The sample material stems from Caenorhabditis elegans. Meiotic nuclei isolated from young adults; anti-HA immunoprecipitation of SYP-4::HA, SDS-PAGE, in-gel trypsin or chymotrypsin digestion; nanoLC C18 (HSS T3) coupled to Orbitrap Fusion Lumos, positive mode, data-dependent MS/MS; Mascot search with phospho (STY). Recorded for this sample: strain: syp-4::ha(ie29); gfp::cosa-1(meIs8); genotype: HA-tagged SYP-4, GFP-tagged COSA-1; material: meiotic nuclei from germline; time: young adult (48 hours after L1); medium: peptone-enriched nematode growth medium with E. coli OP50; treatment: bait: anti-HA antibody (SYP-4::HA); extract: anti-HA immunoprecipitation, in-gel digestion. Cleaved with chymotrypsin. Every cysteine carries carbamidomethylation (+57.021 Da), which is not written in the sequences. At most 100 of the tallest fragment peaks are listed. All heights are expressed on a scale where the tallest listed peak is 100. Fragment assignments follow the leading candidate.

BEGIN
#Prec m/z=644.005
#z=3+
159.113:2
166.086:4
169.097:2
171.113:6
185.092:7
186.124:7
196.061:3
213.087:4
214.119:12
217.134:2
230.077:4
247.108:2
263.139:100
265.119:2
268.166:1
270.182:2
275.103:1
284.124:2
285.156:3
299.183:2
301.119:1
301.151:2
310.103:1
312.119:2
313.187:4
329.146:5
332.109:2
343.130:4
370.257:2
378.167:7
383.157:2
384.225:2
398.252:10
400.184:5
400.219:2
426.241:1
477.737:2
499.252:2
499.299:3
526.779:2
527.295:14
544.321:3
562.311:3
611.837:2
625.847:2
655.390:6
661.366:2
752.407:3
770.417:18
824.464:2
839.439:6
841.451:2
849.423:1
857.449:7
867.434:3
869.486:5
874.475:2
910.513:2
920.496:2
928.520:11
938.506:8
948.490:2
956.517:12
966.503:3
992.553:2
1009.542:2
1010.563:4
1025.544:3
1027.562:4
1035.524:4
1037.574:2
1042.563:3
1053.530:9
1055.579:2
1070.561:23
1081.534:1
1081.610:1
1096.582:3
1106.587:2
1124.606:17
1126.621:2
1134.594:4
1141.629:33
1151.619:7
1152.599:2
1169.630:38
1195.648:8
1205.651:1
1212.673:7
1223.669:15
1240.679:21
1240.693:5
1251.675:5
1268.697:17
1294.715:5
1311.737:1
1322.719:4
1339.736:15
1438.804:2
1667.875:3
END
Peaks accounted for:
166.086 → y1
171.113 → AV internal
185.092 → DP-CO internal
186.124 → VN-CO internal
213.087 → DP internal
214.119 → VN internal
230.077 → ND internal
263.139 → y2
270.182 → VVA internal
285.156 → AVN internal
299.183 → b3
301.151 → SVN internal
313.187 → VNV internal
329.146 → VND internal
370.257 → a4
378.167 → y3
384.225 → NVVA internal
398.252 → b4
400.184 → AVND internal
400.219 → SVNV internal
499.299 → a5
526.779 → b10-H2O(2+)
527.295 → b5
625.847 → b12-H2O(2+)
655.390 → b6
661.366 → b13-H2O(2+)
752.407 → b7-H2O
770.417 → b7
839.439 → b8-H2O
857.449 → b8
928.520 → a9
938.506 → b9-H2O
956.517 → b9
1042.563 → a10
1053.530 → b10-NH3
1070.561 → b10
1141.629 → a11
1151.619 → b11-H2O
1152.599 → b11-NH3
1169.630 → b11
1251.675 → b12-NH3
1268.697 → b12
1311.737 → a13
1322.719 → b13-NH3
1339.736 → b13
1438.804 → b14
1667.875 → b16
Peptide call: RAAVEKDSVNVVAVNDPF (99%)
Mods: none
Calculated mass: 1928.9956 Da
Explained intensity: 71%
Cleavages seen: 15 of 17
Observed mass: 1928.993 Da
Order taken from the database: R1-A3